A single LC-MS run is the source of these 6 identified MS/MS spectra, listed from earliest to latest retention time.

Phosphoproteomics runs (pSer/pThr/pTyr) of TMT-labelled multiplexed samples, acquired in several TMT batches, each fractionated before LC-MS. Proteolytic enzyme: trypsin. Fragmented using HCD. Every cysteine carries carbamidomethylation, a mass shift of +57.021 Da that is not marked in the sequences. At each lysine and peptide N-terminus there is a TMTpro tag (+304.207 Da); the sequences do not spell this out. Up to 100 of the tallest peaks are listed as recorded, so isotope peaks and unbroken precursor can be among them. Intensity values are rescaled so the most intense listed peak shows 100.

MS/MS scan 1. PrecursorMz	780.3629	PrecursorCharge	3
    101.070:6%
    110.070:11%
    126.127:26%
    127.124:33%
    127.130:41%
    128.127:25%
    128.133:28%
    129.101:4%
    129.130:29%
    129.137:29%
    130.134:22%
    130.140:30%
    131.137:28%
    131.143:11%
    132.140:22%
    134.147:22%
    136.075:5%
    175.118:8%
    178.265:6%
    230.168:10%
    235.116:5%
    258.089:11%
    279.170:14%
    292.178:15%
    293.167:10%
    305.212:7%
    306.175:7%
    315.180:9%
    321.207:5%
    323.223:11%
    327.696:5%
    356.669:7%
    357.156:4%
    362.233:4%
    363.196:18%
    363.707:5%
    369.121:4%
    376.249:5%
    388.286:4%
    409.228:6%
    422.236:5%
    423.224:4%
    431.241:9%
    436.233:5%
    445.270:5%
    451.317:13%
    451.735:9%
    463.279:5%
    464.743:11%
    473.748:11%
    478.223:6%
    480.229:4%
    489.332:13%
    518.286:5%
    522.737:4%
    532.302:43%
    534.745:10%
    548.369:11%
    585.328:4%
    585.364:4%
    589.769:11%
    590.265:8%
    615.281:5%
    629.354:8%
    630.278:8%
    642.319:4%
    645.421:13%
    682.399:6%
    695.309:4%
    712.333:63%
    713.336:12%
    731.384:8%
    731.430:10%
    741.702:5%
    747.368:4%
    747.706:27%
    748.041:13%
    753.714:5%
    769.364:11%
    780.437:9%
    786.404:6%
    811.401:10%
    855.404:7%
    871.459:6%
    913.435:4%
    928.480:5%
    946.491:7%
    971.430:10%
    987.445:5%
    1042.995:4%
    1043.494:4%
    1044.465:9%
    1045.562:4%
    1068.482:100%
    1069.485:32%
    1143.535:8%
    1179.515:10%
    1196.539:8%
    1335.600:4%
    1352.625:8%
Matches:
1. GTS(+79.97)PPYGVQPCVPHDSTR (0.98)
Formula: C91[13C]7H153N26[15N]2O34PS; Share of listed intensity explained: 73%; Observed mass: 2338.067 Da
Peak annotations:
101.070 imm Q
110.070 imm H
126.127 reporter ion
127.124 reporter ion
127.130 reporter ion
128.127 reporter ion
128.133 reporter ion
129.130 reporter ion
129.137 reporter ion
130.134 reporter ion
130.140 reporter ion
131.137 reporter ion
131.143 reporter ion
132.140 reporter ion
134.147 reporter ion
136.075 imm Y
175.118 y1
235.116 internal PH
258.089 internal PC
305.212 tag ion
356.669 y6^2
357.156 internal PCV
362.233 b1
363.196 y3
445.270 b2-H2O
463.279 b2
478.223 y4
532.302 b3-H3PO4
534.745 y9^2
589.769 y10-H2O^2
590.265 y10-H2O^2 iso1
615.281 y5
629.354 b4-H3PO4
630.278 b3
642.319 internal PPYGVQ
695.309 y6-NH3
712.333 y6
713.336 y6 iso1
747.706 prec-H3PO4^3
748.041 prec-H3PO4^3 iso1
811.401 y7
855.404 y15^2
946.491 b7-H3PO4
971.430 y8
987.445 b6
1044.465 b7
1045.562 b8-H3PO4
1068.482 y9
1069.485 y9 iso1
1143.535 b8
1179.515 y10-NH3
1196.539 y10
1335.600 y12-NH3
1352.625 y12

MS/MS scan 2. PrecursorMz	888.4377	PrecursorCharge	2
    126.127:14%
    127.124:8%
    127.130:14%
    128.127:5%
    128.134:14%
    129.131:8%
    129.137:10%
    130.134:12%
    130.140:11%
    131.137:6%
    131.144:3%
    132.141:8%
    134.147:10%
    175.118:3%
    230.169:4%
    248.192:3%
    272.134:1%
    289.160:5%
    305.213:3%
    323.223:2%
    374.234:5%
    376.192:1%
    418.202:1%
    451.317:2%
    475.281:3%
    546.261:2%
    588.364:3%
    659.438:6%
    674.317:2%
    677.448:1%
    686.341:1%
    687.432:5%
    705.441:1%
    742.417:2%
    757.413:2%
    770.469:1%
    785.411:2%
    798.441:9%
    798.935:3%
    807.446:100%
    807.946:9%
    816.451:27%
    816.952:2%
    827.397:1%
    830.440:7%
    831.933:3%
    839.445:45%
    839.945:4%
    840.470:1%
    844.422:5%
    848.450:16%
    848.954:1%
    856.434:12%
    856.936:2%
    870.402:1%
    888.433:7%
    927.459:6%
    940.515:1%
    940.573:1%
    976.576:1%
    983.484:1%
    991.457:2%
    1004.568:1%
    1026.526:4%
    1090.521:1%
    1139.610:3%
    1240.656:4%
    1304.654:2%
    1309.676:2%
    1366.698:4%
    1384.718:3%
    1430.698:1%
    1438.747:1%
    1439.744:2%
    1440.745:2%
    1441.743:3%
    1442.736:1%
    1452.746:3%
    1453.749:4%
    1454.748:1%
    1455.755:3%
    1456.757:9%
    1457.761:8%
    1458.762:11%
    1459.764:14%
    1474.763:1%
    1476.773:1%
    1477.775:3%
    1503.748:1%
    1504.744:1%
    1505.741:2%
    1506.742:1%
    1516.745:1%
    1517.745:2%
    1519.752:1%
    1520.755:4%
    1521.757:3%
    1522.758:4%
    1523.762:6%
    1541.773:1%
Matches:
1. S(+79.97)TLVM(+15.99)GIQQENR (0.99)
Formula: C64[13C]7H124N19[15N]2O27PS; Share of listed intensity explained: 45%; Observed mass: 1774.861 Da
Peak annotations:
126.127 reporter ion
127.124 reporter ion
127.130 reporter ion
128.127 reporter ion
128.134 reporter ion
129.131 reporter ion
129.137 reporter ion
130.134 reporter ion
130.140 reporter ion
131.137 reporter ion
131.144 reporter ion
132.141 reporter ion
134.147 reporter ion
175.118 y1
272.134 y2-NH3
289.160 y2
305.213 tag ion
418.202 y3
475.281 b2-H3PO4
546.261 y4
588.364 b3-H3PO4
674.317 y5
686.341 b3
687.432 b4-H3PO4
757.413 a4
785.411 b4
827.397 y7-NH3
839.445 prec-H3PO4^2
839.945 prec-H3PO4^2 iso1
844.422 y7
856.434 prec-CH4SO^2
856.936 prec-CH4SO^2 iso1
888.433 prec^2
927.459 y8-CH4SO
991.457 y8
1004.568 b7-H3PO4
1026.526 y9-CH4SO
1090.521 y9
1139.610 y10-CH4SO
1240.656 y11-CH4SO
1304.654 y11

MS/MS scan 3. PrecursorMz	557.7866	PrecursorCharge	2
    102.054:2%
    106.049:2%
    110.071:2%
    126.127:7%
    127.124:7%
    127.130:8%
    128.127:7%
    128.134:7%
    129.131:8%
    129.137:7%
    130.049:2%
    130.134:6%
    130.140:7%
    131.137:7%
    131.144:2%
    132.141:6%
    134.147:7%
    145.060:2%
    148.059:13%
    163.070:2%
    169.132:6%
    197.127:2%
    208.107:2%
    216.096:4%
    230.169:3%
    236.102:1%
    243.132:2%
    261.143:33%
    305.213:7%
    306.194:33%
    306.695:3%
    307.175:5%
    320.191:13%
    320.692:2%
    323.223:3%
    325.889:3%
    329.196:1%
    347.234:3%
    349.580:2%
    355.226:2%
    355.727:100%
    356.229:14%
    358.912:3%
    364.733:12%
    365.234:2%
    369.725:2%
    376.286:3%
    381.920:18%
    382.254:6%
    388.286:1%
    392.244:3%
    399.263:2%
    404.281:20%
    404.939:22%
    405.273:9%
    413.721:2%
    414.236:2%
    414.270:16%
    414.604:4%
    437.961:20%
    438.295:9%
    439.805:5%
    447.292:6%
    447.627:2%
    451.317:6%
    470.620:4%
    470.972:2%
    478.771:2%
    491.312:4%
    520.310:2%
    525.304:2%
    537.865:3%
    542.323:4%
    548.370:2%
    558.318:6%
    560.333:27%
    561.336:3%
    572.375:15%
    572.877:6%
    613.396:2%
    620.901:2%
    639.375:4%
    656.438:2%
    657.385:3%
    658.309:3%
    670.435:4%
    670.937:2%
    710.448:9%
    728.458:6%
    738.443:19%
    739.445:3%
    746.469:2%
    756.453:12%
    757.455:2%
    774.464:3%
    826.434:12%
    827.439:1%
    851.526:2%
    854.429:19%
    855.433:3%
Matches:
1. VSS(+79.97)PVLE (0.98)
Formula: C40[13C]7H81N8[15N]2O18P; Share of listed intensity explained: 35%; Observed mass: 1113.559 Da
Peak annotations:
102.054 imm E
126.127 reporter ion
127.124 reporter ion
127.130 reporter ion
128.127 reporter ion
128.134 reporter ion
129.131 reporter ion
129.137 reporter ion
130.049 y1-H2O
130.134 reporter ion
130.140 reporter ion
131.137 reporter ion
131.144 reporter ion
132.141 reporter ion
134.147 reporter ion
148.059 y1
243.132 y2-H2O
261.143 y2
305.213 tag ion
376.286 a1
404.281 b1
491.312 b2
560.333 b3-H3PO4
561.336 b3-H3PO4 iso1
657.385 b4-H3PO4
658.309 b3
756.453 b5-H3PO4
757.455 b5-H3PO4 iso1
826.434 a5
827.439 a5 iso1
854.429 b5
855.433 b5 iso1

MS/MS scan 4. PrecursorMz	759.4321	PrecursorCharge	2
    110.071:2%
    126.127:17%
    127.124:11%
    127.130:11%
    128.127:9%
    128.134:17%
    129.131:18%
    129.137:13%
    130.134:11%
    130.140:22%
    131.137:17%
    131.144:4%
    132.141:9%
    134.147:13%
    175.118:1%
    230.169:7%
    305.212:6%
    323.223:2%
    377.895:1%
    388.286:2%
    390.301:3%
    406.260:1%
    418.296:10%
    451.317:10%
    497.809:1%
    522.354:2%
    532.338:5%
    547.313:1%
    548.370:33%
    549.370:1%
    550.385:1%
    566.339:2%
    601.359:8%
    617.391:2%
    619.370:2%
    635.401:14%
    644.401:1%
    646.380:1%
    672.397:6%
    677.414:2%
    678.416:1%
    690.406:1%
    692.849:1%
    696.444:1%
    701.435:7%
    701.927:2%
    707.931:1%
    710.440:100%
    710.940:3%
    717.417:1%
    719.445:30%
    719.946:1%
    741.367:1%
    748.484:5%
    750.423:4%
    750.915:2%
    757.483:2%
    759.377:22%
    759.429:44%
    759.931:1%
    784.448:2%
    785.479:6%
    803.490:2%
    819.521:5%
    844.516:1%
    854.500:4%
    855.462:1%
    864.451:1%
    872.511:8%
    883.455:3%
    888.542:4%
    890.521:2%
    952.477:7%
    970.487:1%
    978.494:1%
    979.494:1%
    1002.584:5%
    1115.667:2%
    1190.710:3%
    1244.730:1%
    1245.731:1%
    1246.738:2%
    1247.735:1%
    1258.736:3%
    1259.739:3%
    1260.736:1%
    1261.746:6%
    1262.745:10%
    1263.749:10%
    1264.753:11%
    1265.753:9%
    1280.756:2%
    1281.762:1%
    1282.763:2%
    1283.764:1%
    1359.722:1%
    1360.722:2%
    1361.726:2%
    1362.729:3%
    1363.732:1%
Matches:
1. LNS(+79.97)ALSPK (0.99)
Formula: C52[13C]14H115N12[15N]4O21P; Share of listed intensity explained: 70%; Observed mass: 1516.850 Da
Peak annotations:
126.127 reporter ion
127.124 reporter ion
127.130 reporter ion
128.127 reporter ion
128.134 reporter ion
129.131 reporter ion
129.137 reporter ion
130.134 reporter ion
130.140 reporter ion
131.137 reporter ion
131.144 reporter ion
132.141 reporter ion
134.147 reporter ion
305.212 tag ion
390.301 a1
418.296 b1
451.317 y1
532.338 b2
548.370 y2
549.370 y2 iso1
601.359 b3-H3PO4
617.391 y3-H2O
635.401 y3
672.397 b4-H3PO4
710.440 prec-H3PO4^2
710.940 prec-H3PO4^2 iso1
748.484 y4
750.423 prec-H2O^2
750.915 prec-NH3^2
759.429 prec^2
759.931 prec^2 iso1
785.479 b5-H3PO4
819.521 y5
855.462 a5
872.511 b6-H3PO4
883.455 b5
888.542 y6-H3PO4
952.477 b6-H2O
970.487 b6
1002.584 y7-H3PO4

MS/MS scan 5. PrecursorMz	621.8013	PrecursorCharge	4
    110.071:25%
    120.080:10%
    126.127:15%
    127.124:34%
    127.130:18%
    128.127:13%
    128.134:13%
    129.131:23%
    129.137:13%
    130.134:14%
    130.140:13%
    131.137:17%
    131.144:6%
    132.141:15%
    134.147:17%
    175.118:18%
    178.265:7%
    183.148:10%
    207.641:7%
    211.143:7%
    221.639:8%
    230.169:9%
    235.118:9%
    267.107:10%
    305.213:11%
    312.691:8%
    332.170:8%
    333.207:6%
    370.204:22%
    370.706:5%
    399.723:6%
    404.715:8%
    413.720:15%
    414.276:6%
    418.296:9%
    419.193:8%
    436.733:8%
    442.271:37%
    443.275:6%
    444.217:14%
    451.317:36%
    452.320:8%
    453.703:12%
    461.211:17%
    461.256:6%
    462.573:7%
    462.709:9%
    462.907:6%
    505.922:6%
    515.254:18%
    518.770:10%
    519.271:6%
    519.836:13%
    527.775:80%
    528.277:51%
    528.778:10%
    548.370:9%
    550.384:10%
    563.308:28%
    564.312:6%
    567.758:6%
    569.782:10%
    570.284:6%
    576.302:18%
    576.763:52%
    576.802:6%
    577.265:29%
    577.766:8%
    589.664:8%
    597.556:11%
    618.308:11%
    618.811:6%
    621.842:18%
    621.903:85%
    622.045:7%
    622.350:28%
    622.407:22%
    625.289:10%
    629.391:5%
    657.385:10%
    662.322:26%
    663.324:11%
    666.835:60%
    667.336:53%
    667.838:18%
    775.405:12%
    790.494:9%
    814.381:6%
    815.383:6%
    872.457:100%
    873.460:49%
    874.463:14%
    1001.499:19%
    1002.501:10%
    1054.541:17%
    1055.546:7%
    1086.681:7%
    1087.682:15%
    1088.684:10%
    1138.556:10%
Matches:
1. HLS(+79.97)DSLDPPHEPLFAGPDR (0.99)
Formula: C101[13C]7H164N27[15N]2O36P; Share of listed intensity explained: 73%; Observed mass: 2483.176 Da
Peak annotations:
110.071 imm H
120.080 imm F
126.127 reporter ion
127.124 reporter ion
127.130 reporter ion
128.127 reporter ion
128.134 reporter ion
129.131 reporter ion
129.137 reporter ion
130.134 reporter ion
130.140 reporter ion
131.137 reporter ion
131.144 reporter ion
132.141 reporter ion
134.147 reporter ion
175.118 y1
183.148 internal PL-CO
211.143 internal PL
221.639 b1^2
235.118 internal PH
267.107 internal HE
305.213 tag ion
312.691 b3-H3PO4^2
332.170 internal PPH
370.204 b4-H3PO4^2
370.706 b4-H3PO4^2 iso1
413.720 b5-H3PO4^2
414.276 a1
419.193 b4^2
436.733 y8^2
442.271 b1
443.275 b1 iso1
444.217 y4
453.703 b5-H2O^2
461.211 internal PPHE
462.709 b5^2
515.254 y5
527.775 b7-H3PO4^2
528.277 b7-H3PO4^2 iso1
528.778 b7-H3PO4^2 iso2
567.758 b7-H2O^2
569.782 y10^2
570.284 y10^2 iso1
576.302 b8-H3PO4^2
576.763 b7^2
576.802 b8-H3PO4^2 iso1
577.265 b7^2 iso1
577.766 b7^2 iso2
618.308 y11^2
618.811 y11^2 iso1
625.289 b8^2
662.322 y6
663.324 y6 iso1
666.835 y12^2
667.336 y12^2 iso1
667.838 y12^2 iso2
775.405 y7
872.457 y8
873.460 y8 iso1
874.463 y8 iso2
1001.499 y9
1002.501 y9 iso1
1054.541 b7-H3PO4
1055.546 b7-H3PO4 iso1
1138.556 y10

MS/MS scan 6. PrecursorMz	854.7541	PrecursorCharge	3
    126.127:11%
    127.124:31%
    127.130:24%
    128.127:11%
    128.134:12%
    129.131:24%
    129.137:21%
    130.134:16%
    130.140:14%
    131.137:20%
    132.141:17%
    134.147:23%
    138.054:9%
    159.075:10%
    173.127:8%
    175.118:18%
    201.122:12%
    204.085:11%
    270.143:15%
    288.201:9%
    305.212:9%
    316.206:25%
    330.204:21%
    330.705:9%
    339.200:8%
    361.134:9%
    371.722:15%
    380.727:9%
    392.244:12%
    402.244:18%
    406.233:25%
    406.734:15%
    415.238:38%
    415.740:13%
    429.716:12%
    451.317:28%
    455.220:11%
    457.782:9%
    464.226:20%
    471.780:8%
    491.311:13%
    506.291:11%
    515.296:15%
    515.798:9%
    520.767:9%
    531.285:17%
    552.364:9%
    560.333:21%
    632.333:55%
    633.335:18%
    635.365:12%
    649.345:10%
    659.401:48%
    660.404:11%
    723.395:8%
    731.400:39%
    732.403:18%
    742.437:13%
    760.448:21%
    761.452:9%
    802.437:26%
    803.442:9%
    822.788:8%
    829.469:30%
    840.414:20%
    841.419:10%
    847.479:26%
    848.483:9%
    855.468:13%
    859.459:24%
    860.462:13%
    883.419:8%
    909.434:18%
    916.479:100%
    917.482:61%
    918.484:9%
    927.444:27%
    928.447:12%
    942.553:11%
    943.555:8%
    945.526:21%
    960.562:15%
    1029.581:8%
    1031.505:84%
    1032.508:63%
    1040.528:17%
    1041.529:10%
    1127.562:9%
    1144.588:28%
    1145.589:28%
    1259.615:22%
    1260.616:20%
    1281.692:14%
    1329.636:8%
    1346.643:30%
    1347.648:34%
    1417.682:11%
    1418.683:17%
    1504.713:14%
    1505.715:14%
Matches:
1. SVS(+79.97)VTSLSASDLDGGAVTENLR (0.99)
Formula: C97[13C]7H178N27[15N]2O43P; Share of listed intensity explained: 71%; Observed mass: 2561.240 Da
Peak annotations:
126.127 reporter ion
127.124 reporter ion
127.130 reporter ion
128.127 reporter ion
128.134 reporter ion
129.131 reporter ion
129.137 reporter ion
130.134 reporter ion
130.140 reporter ion
131.137 reporter ion
132.141 reporter ion
134.147 reporter ion
159.075 internal SA
173.127 internal VT-CO
175.118 y1
201.122 internal VT
288.201 y2
305.212 tag ion
361.134 internal SASD
392.244 b1
402.244 y3
491.311 b2
531.285 y4
560.333 b3-H3PO4
632.333 y5
633.335 y5 iso1
659.401 b4-H3PO4
660.404 b4-H3PO4 iso1
731.400 y6
732.403 y6 iso1
760.448 b5-H3PO4
761.452 b5-H3PO4 iso1
802.437 y7
803.442 y7 iso1
840.414 b5-H2O
841.419 b5-H2O iso1
847.479 b6-H3PO4
848.483 b6-H3PO4 iso1
859.459 y8
860.462 y8 iso1
916.479 y9
917.482 y9 iso1
918.484 y9 iso2
927.444 b6-H2O
928.447 b6-H2O iso1
960.562 b7-H3PO4
1031.505 y10
1032.508 y10 iso1
1040.528 b7-H2O
1041.529 b7-H2O iso1
1127.562 b8-H2O
1144.588 y11
1145.589 y11 iso1
1259.615 y12
1260.616 y12 iso1
1346.643 y13
1347.648 y13 iso1
1417.682 y14
1418.683 y14 iso1
1504.713 y15
1505.715 y15 iso1